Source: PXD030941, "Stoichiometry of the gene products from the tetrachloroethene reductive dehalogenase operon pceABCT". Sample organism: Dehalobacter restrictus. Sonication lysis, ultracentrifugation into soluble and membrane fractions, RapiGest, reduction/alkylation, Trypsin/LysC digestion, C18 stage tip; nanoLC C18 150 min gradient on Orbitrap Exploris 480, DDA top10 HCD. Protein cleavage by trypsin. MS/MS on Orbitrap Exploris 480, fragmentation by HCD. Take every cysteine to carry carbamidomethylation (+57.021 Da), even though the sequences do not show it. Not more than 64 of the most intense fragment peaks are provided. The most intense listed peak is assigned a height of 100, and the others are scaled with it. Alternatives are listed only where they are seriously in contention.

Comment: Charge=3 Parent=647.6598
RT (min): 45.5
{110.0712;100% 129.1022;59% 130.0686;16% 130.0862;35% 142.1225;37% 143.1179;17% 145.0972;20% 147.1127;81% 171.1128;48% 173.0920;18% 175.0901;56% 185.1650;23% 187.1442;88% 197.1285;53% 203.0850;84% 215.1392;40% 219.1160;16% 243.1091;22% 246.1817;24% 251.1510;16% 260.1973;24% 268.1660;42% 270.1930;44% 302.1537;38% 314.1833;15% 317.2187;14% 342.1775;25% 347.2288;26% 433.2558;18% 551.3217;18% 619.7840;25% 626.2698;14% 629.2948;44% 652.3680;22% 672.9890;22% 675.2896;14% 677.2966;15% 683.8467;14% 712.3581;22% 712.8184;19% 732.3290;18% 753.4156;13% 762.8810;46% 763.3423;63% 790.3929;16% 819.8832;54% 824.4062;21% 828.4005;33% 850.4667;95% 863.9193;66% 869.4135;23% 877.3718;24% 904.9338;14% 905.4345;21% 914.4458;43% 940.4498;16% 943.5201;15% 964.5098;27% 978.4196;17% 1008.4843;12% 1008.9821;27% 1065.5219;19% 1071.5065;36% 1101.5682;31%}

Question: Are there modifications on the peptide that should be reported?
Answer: No, nothing to report.

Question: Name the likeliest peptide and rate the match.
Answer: {"ITAMTGHQHNPTTGFTVK": "99%"}

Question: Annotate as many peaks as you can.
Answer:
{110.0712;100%[imm H] 129.1022;59%[y1-H2O] 130.0686;16%[?] 130.0862;35%[y1-NH3] 142.1225;37%[?] 143.1179;17%[?] 145.0972;20%[int TA-CO] 147.1127;81%[y1] 171.1128;48%[?] 173.0920;18%[int TA] 175.0901;56%[int AM-CO] 185.1650;23%[?] 187.1442;88%[a2] 197.1285;53%[b2-H2O] 203.0850;84%[int AM] 215.1392;40%[b2] 219.1160;16%[?] 243.1091;22%[?] 246.1817;24%[y2] 251.1510;16%[?] 260.1973;24%[?] 268.1660;42%[b3-H2O] 270.1930;44%[?] 302.1537;38%[?] 314.1833;15%[?] 317.2187;14%[?] 342.1775;25%[?] 347.2288;26%[y3] 433.2558;18%[?] 551.3217;18%[y5] 619.7840;25%[?] 626.2698;14%[?] 629.2948;44%[?] 652.3680;22%[y6] 672.9890;22%[?] 675.2896;14%[?] 677.2966;15%[?] 683.8467;14%[y12++] 712.3581;22%[?] 712.8184;19%[?] 732.3290;18%[?] 753.4156;13%[y7] 762.8810;46%[y14++] 763.3423;63%[?] 790.3929;16%[?] 819.8832;54%[y15-NH3++] 824.4062;21%[?] 828.4005;33%[y15++] 850.4667;95%[y8] 863.9193;66%[y16++] 869.4135;23%[?] 877.3718;24%[?] 904.9338;14%[?] 905.4345;21%[y17-H2O++] 914.4458;43%[y17++] 940.4498;16%[?] 943.5201;15%[?] 964.5098;27%[y9] 978.4196;17%[?] 1008.4843;12%[?] 1008.9821;27%[?] 1065.5219;19%[?] 1071.5065;36%[?] 1101.5682;31%[y10]}

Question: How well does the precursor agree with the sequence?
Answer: Theoretical m/z 647.6598; mass error +0.1 ppm.

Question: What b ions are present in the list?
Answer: b2.

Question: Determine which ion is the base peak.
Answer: m/z 110.0712: imm H, the immonium ion of histidine.

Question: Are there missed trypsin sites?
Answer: None.